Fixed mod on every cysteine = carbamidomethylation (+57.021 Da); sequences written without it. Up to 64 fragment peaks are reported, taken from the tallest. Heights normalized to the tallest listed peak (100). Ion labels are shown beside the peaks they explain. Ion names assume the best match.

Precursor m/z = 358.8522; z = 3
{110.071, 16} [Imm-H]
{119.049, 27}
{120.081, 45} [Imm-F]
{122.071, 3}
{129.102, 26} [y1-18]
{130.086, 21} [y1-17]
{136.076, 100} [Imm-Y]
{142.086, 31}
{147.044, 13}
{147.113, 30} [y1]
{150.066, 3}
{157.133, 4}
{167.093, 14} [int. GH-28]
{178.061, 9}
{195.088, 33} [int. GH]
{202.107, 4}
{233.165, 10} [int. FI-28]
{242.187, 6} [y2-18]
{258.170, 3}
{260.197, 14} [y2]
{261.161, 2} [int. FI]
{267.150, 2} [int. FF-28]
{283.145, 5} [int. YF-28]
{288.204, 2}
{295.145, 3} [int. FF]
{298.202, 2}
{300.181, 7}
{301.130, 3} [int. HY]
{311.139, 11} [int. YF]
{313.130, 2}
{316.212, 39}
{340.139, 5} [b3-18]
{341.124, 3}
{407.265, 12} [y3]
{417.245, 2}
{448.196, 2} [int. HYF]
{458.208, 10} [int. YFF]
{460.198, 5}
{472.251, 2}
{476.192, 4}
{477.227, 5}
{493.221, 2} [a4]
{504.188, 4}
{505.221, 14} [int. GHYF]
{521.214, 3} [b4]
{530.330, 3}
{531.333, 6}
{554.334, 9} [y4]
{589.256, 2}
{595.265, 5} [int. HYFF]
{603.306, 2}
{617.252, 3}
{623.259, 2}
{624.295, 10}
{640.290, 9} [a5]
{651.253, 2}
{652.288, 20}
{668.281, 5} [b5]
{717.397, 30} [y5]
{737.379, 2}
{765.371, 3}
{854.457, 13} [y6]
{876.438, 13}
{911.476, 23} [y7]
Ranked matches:
1. YGHYFFIK, confident
Modified residues: none; Formula: C56H71N11O11; Mass error: +1.2 ppm; Matched intensity: 67%; Cleavages seen: 7 of 7; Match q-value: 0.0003; Neutral mass: 1073.535 Da; Order not fixed by the main ion series: none

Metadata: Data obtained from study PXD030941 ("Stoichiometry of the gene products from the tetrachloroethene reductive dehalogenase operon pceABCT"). Cleavage enzyme: trypsin. Mass spectrometer: Orbitrap Exploris 480.